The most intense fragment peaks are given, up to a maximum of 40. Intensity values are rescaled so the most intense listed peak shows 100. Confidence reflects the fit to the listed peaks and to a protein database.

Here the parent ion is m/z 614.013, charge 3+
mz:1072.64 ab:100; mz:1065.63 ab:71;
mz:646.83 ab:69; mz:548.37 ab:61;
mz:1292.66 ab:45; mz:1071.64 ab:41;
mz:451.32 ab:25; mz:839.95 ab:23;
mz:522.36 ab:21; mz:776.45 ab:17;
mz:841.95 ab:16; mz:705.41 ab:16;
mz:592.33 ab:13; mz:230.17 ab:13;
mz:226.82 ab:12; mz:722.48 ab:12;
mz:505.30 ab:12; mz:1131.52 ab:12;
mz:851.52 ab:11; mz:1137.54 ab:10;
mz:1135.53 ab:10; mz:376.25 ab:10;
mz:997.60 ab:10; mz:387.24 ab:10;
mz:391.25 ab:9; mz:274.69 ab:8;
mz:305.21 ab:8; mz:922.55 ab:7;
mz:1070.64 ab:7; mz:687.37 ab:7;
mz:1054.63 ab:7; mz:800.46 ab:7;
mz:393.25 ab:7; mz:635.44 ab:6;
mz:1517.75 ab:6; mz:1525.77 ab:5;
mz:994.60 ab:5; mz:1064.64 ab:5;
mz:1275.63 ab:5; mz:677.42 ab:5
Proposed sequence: (+304.21)-NREIMGATDPK(+304.21)
Certainty: 0.60
Runners-up: -
Measured neutral mass: 1839.017 Da
Matched peaks:
646.83 → b9^2
548.37 → y2
1292.66 → b9
451.32 → y1
274.69 → y2^2
305.21 → whole tag
687.37 → b3-NH3
800.46 → b4-NH3
1275.63 → b9-NH3

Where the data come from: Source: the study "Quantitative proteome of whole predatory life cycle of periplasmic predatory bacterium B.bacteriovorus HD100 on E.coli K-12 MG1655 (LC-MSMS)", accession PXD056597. The sample derives from Bdellovibrio bacteriovorus HD100. Recorded for this sample: strain: HD100 and K-12 MG1655; material: cell pellet; genotype: wild type; medium: Ca/HEPES buffer. Proteolysis was carried out with trypsin. Tandem mass spectra were obtained on Orbitrap Fusion Lumos.